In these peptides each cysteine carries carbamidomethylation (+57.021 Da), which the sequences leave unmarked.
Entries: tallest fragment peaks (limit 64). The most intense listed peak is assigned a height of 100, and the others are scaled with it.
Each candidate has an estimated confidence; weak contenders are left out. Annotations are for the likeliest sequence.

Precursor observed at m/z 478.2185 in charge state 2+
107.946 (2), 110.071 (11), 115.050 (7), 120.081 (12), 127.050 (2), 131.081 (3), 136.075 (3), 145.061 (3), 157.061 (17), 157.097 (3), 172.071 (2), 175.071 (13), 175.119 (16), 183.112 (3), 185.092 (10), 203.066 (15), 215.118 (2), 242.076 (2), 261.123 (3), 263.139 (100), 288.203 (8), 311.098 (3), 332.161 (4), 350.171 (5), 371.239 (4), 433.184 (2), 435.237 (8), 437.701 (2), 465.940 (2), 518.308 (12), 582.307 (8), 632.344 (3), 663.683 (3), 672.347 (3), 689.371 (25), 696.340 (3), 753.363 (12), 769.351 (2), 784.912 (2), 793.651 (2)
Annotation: 120.081 imm. F, 175.071 a2, 175.119 y1, 203.066 b2, 242.076 b3-H2O, 288.203 y2, 371.239 y3-CH4SO, 435.237 y3, 518.308 y4-CH4SO, 582.307 y4, 689.371 y6-CH4SO, 696.340 y5, 753.363 y6
Peptide call: SDGNFM(ox)IR, almost certain
Elemental formula: C39H62N12O14S
Theoretical neutral mass: 954.4229 Da
Error: -0.5 ppm
Cleavages seen: 6 of 7
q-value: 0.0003
Observed mass: 954.422 Da

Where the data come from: Taxonomy: Bacillus amyloliquefaciens. Protein cleavage by trypsin. Source instrument: Q Exactive.